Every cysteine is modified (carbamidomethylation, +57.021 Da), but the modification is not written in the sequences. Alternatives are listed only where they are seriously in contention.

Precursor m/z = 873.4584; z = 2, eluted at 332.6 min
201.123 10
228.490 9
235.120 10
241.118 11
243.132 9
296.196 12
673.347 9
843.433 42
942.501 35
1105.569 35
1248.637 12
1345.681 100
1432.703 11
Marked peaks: 843.433 = y7+; 942.501 = y8+ +V; 1105.569 = y9+ +Y; 1248.637 = y10+ +E[Methyl]; 1345.681 = y11+ +P; 673.347 = y11++; 1432.703 = y12+ +S; 201.123 = b2+ +IS; 296.196 = b3-H2O+; 241.118 = internal PE[Methyl]
Top candidate: ISLSPE[Methyl]YVFSVSTFR
ID confidence: high, 90%
Modified residues: methylation on E6 | Molecular formula: C82H124N18O24 | Explained intensity: 91% | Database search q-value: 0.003 | Species: Homo sapiens | Precursor neutral mass: 1744.902 Da | Order taken from the database: I1-S2, F9-R15

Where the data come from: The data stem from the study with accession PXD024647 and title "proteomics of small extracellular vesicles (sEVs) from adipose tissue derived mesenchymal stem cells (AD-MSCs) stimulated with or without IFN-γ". In terms of species, the sample is from Homo sapiens. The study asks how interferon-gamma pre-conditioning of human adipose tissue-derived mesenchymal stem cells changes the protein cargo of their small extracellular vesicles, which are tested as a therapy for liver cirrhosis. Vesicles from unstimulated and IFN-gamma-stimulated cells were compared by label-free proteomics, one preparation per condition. Recorded for this sample: strain: adipose tissue-derived mesenchymal stem cells (passage 4); material: small extracellular vesicles from culture supernatant; treatment: none (control); medium: serum-free advanced DMEM with GlutaMAX; time: 48 h conditioning; extract: ultracentrifugation-enriched small extracellular vesicles, tryptic digest. Protease used: trypsin. Instrument = Q Exactive HF.